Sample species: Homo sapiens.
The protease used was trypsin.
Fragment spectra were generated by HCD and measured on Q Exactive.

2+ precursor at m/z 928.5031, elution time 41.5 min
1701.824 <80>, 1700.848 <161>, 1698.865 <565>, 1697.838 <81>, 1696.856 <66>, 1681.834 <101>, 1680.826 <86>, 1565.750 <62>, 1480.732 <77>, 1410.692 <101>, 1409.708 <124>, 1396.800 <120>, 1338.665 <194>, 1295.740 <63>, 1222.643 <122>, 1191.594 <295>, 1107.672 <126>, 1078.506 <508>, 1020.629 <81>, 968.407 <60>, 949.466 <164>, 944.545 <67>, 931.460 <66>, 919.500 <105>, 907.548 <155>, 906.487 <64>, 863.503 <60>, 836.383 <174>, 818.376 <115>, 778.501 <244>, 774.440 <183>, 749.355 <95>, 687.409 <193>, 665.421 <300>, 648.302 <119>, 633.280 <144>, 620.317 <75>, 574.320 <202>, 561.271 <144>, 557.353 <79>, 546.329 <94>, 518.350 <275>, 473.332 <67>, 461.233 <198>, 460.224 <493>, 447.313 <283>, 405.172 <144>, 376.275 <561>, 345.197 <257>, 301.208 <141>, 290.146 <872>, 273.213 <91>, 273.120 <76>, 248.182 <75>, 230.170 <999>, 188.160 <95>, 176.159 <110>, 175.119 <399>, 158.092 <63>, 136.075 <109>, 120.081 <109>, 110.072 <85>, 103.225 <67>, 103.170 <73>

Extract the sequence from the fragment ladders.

In neutral form, the 2+ precursor at m/z 928.5031 has a mass of 1854.992 Da.

y ladder from the C-terminus, baseline water + proton = 19.018:
y1 376.275: +357.257 = K(+229.16)
y2 447.313: +71.038 = A
y3 518.350: +71.037 = A
y4 665.421: +147.071 = F
y5 778.501: +113.080 = L/I
y6 907.548: +129.047 = E
y7 1020.629: +113.081 = L/I
y? 1295.740: +275.111 = possibly F + Q, or M(+15.99) + Q (order not shown)
y? 1396.800: +101.060 = T
Mass difference, last y ion to MH+: 459.20 = perhaps D + D, after taking off the terminal +229.16

b series (read from the N-terminus; start 1.007, a proton):
b1 345.197: +344.190 = D with the terminal +229.16
b2 460.224: +115.027 = D
b3 561.271: +101.047 = T
b4 648.302: +87.031 = S
b5 749.355: +101.053 = T
b6 836.383: +87.028 = S
b7 949.466: +113.083 = L/I
b8 1078.506: +129.040 = E
b9 1191.594: +113.088 = L/I
b10 1338.665: +147.071 = F
b11 1409.708: +71.043 = A
b12 1480.732: +71.024 = A
End of the b ladder to MH+ - H2O: 357.26 = K(+229.16)

Spectrum assigned to [TMT6plex]-DDTSTSLELFAAK[TMT6plex] (calc. 1854.998 Da). The steps do not tell L from I, so the letters chosen there are not shown by the ladders.

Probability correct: 0.99
Peaks accounted for: 376.275 = y1, 447.313 = y2, 518.350 = y3, 665.421 = y4, 778.501 = y5, 907.548 = y6, 1020.629 = y7, 1295.740 = y10, 1396.800 = y11, 345.197 = b1, 460.224 = b2, 561.271 = b3, 648.302 = b4, 749.355 = b5, 836.383 = b6, 949.466 = b7, 1078.506 = b8, 1191.594 = b9, 1338.665 = b10, 1409.708 = b11, 1480.732 = b12, 818.376 = b6-H2O, 931.460 = b7-H2O, 919.500 = precursor-H2O++, 120.081 = imm F, 230.170 = whole tag